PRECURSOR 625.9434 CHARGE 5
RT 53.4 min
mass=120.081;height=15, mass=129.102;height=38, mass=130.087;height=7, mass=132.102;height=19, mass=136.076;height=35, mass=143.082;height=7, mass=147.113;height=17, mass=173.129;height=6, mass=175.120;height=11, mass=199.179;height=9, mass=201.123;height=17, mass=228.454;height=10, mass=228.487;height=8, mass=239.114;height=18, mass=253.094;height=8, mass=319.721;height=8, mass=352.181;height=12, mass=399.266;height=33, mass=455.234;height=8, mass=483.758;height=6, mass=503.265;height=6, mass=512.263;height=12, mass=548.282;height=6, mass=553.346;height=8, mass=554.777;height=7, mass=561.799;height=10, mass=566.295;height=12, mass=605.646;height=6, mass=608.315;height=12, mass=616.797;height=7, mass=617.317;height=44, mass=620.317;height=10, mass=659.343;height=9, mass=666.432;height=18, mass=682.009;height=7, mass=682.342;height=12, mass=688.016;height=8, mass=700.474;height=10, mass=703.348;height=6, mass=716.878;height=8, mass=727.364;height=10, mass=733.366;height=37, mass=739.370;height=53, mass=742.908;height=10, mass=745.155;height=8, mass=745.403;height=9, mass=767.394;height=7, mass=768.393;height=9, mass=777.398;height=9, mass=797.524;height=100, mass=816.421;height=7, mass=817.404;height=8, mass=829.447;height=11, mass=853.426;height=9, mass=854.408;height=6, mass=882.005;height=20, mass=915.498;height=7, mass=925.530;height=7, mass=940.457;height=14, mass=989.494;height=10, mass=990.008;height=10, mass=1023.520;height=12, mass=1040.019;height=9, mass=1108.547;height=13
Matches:
  HTVVEHLVSHHSPQRTESPGIPVRISLI	0.90
Modified residues: none
Chemical formula: C138H225N43O40
Mass error: -2.8 ppm
Intensity explained: 42%
Bond coverage: 12 of 27
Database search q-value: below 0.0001
From protein: Zinc finger protein 362 (ZNF362, Q5T0B9)
Position in protein: 393-420
What each peak is: y1 132.102; b2 239.114; b6^2 352.181; y7^2 399.266; b12^3 455.234; b5-H2O 548.282; internal-PVRIS 553.346; b5 566.295; internal-PVRISL 666.432; b12^2 682.342; b18^3 688.016; y6 700.474; b6 703.348; b20^3 739.370; y7 797.524; b7 816.421; y16^2 882.005; b8 915.498; y17^2 925.530; b20^2 1108.547

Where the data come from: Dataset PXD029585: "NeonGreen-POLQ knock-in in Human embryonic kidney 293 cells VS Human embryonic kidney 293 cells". The sample was prepared from Homo sapiens. Sample details: strain: HEK-293T; material: nuclear extract; extract: mNeonGreen-Trap immunoprecipitation. The protease used was trypsin. Measured on Orbitrap Exploris 480 (HCD).